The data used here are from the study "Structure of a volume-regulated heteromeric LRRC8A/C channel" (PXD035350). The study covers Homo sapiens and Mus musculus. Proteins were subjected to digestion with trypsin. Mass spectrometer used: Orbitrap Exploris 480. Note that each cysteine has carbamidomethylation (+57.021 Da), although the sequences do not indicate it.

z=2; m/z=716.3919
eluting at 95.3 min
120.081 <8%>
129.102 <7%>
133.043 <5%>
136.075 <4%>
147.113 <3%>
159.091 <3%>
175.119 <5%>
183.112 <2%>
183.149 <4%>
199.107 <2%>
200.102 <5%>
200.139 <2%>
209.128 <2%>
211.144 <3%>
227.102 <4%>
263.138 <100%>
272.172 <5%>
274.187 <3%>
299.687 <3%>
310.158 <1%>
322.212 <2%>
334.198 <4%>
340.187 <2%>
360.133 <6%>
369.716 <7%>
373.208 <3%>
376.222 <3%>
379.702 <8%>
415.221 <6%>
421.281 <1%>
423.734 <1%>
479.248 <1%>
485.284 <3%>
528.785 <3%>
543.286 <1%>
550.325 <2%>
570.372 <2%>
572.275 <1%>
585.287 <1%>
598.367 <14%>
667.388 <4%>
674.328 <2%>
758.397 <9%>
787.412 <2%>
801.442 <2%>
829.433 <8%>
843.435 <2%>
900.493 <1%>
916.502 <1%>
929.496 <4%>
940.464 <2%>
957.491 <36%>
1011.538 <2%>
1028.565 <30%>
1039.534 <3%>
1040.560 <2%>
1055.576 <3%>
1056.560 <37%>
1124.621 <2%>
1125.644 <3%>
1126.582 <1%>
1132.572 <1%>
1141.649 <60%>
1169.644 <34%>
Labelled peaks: 263.138 -> y2, 376.222 -> y3, 485.284 -> b4, 598.367 -> b5, 758.397 -> b6, 379.702 -> b6++, 829.433 -> b7, 415.221 -> b7++, 957.491 -> b8, 479.248 -> b8++, 1056.560 -> b9, 528.785 -> b9++, 1169.644 -> b10, 940.464 -> b8-NH3, 1039.534 -> b9-NH3, 570.372 -> a5, 801.442 -> a7, 929.496 -> a8, 1028.565 -> a9, 1141.649 -> a10, 183.149 -> internal IP-CO, 200.102 -> internal AQ, 211.144 -> internal IP, 360.133 -> internal CAQ, 120.081 -> imm(F), 133.043 -> imm(C(cam))
Top candidate: RLNTICAQVIPF, probability 0.99
Mods: only the fixed ones
Precursor mass error: -0.8 ppm
Bond coverage: 7 of 11
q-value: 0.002
Precursor neutral mass: 1430.769 Da